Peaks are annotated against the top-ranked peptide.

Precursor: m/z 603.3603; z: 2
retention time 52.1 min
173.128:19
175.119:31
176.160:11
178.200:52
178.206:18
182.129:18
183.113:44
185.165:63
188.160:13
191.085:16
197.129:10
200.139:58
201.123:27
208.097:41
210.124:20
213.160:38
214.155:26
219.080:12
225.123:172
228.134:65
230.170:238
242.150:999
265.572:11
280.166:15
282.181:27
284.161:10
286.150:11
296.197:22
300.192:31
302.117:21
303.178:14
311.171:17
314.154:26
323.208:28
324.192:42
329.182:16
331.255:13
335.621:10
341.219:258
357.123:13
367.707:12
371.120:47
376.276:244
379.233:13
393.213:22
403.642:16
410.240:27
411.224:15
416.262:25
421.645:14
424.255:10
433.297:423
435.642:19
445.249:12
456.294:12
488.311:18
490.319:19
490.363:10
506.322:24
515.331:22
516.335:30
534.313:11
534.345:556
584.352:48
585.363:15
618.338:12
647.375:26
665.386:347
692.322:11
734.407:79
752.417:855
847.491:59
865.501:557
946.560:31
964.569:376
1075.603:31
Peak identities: [(376.276, "y1"), (433.297, "y2"), (534.345, "y3"), (665.386, "y4"), (752.417, "y5"), (865.501, "y6"), (964.569, "y7"), (242.150, "b2"), (341.219, "b3"), (516.335, "y3-H2O"), (647.375, "y4-H2O"), (734.407, "y5-H2O"), (367.707, "y5-H2O²⁺"), (847.491, "y6-H2O"), (946.560, "y7-H2O"), (1075.603, "y8-NH3"), (225.123, "b2-NH3"), (323.208, "b3-H2O"), (324.192, "b3-NH3"), (214.155, "a2"), (173.128, "internal LS-CO"), (183.113, "internal LS-H2O"), (185.165, "internal VL-CO"), (191.085, "internal SM-CO"), (200.139, "internal QV-CO"), (201.123, "internal LS"), (213.160, "internal VL"), (219.080, "internal SM"), (228.134, "internal QV"), (282.181, "internal VLS-H2O"), (300.192, "internal VLS"), (230.170, "intact tag")]
First choice: IQVLSMTGK(+229.16)
Assignment confidence: 99%
Chemical formula: C50[13C]4H97N12[15N]O15S | Calculated monoisotopic mass: 1204.7052 Da | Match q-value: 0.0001 | Organism: Mus musculus

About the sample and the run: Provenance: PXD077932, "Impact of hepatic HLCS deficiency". Species sampled: Mus musculus. Sample details: run type: fraction series; material: liver; genotype: Hlcs floxed; time: 24 h fasted; tmt mix: eGFP-injected control and iCre-injected Hlcs liver knockout; fraction: 6. Digestion enzyme: trypsin. The mass spectrometer used was Orbitrap Fusion Lumos, with HCD as the fragmentation method.